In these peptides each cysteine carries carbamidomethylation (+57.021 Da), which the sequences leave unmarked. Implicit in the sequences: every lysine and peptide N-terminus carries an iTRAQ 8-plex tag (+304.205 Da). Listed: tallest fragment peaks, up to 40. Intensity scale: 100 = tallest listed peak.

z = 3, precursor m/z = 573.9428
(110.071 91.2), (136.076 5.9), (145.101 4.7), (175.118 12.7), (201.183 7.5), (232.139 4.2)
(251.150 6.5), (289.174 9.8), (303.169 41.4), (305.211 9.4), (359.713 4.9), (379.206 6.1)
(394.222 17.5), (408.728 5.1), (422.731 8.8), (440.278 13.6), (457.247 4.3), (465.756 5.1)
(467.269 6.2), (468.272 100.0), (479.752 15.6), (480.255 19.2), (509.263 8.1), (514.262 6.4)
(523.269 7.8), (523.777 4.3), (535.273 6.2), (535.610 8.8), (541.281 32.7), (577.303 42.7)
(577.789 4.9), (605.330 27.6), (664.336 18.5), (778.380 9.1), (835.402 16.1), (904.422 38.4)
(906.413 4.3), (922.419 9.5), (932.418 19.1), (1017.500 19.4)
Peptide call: YHLS[Phospho]GNSPTFGR 99%
Intensity explained: 84%
Cleavages seen: 11 of 11
Protein: Methyltransferase domain-containing protein (PTTT1_LOCUS3996, A0A8J9X2X1)
Protein's organism: Phaeodactylum tricornutum
Measured neutral mass: 1718.807 Da
Residues whose order the peaks leave open: none
Fragment annotation: 468.272 [b1] | 110.071 [H immonium] | 577.303 [y5] | 303.169 [b2 2+] | 904.422 [y9-H3PO4] | 541.281 [p-H3PO4 3+] | 605.330 [b2] | 1017.500 [y10-H3PO4] | 480.255 [y4] | 664.336 [y6] | 394.222 [b4-H3PO4 2+] | 835.402 [y8] | 479.752 [b6-H3PO4 2+] | 440.278 [a1] | 175.118 [y1] | 305.211 [intact tag] | 778.380 [y7] | 422.731 [b5-H3PO4 2+] | 523.269 [b7-H3PO4 2+] | 251.150 [HL internal] | 379.206 [y3] | 136.076 [Y immonium] | 577.789 [y11-H3PO4 2+] | 359.713 [b3 2+] | 232.139 [y2]

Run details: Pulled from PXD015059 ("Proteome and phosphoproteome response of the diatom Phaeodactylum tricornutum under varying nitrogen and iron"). Sample source (organism): Phaeodactylum tricornutum. Sample details: material: cells. The digest was prepared with trypsin. The data come from LTQ Orbitrap Velos.